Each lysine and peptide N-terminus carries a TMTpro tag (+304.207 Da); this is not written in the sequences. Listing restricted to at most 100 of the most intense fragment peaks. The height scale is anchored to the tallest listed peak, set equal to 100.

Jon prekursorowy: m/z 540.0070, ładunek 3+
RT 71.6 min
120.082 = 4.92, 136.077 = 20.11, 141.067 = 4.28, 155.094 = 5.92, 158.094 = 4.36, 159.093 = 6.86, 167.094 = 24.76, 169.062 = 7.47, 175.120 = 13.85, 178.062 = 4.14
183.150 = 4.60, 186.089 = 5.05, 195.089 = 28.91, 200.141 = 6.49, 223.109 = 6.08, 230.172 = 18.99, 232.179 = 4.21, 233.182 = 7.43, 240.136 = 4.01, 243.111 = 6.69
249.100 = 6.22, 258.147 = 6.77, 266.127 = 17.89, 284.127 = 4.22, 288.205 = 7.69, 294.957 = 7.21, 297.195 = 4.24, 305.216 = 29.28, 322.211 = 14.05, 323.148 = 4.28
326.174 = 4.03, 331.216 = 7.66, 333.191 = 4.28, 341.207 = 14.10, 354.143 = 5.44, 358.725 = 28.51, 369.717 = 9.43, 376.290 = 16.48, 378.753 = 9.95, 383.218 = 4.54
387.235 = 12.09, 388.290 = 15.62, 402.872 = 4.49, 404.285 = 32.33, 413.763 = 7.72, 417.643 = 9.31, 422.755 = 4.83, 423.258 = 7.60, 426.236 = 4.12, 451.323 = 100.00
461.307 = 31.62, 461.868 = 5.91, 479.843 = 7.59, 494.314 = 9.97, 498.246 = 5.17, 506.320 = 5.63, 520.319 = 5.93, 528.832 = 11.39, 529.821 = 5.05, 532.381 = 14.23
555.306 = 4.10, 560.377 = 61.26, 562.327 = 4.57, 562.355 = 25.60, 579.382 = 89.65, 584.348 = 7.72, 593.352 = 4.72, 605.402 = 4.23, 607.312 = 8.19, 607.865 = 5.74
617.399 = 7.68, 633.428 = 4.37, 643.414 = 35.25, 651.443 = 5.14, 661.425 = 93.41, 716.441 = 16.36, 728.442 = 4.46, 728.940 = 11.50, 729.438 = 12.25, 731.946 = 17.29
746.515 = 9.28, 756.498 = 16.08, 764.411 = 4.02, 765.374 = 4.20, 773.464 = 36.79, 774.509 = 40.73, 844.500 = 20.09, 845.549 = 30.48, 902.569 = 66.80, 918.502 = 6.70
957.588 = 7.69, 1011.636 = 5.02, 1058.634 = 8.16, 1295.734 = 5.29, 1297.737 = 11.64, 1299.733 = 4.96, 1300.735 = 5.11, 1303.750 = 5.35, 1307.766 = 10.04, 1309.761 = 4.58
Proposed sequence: VGVTLAGHQK
Est. probability: 0.99
PTMs: only the fixed ones
Chemical formula: C60[13C]14H126N16[15N]4O19
Calculated mass: 1616.9859 Da
Matched intensity: 66%
Neutral mass: 1616.999 Da
Stretches of unproven order: none
Marked peaks:
451.323 y1
661.425 b4
579.382 y2
902.569 b7
560.377 b3
774.509 b5
773.464 y4
643.414 b4-H2O
404.285 b1
461.307 b2
845.549 b6
305.216 tag ion
195.089 internal GH
358.725 y3(2+)
562.355 y2-NH3
167.094 internal GH-CO
844.500 y5
266.127 internal HQ
376.290 a1
716.441 y3
756.498 b5-H2O
532.381 a3
387.235 y4(2+)
746.515 a5
1058.634 y7
584.348 b9(2+)
957.588 y6
258.147 internal GVT
520.319 b8(2+)
607.865 y9(2+)
529.821 y7(2+)
422.755 y5(2+)
633.428 a4
323.148 internal GHQ
240.136 internal GVT-H2O

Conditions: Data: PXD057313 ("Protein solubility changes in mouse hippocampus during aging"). Sample source (organism): Mus musculus. Digest: trypsin. Acquired on Orbitrap Exploris 480 with HCD.